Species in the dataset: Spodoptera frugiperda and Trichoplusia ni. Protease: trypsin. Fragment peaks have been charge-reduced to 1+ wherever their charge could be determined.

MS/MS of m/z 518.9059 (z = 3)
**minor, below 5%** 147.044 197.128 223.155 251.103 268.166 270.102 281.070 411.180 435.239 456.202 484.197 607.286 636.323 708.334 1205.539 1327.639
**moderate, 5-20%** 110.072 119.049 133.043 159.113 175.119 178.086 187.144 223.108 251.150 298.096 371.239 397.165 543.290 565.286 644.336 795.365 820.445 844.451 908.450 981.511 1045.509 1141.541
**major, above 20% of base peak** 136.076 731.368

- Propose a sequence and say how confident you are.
  * YSVC[+57.0215]HLSTGDM[+15.9949]LR | secure, 99%

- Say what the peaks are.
  110.072 immonium H; 133.043 immonium C(cam); 136.076 immonium Y; 175.119 y1; 223.108 a2; 223.155 int. HL-28; 251.103 b2; 251.150 int. HL; 270.102 int. C[+57.0215]H-28; 298.096 int. C[+57.0215]H; 371.239 y3-64; 397.165 int. VC[+57.0215]H; 411.180 int. C[+57.0215]HL; 435.239 y3; 484.197 int. SVC[+57.0215]H; 543.290 y5-64; 607.286 y5; 644.336 y6-64; 708.334 y6; 731.368 y7-64; 795.365 y7; 844.451 y8-64; 908.450 y8; 981.511 y9-64; 1045.509 y9; 1141.541 y10-64; 1205.539 y10; 1327.639 y12-64

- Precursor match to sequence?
  Theoretical m/z = 518.9062, thus error = -0.5 ppm.

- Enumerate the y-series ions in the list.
  y1, y3, y5, y6, y7, y8, y9 and y10.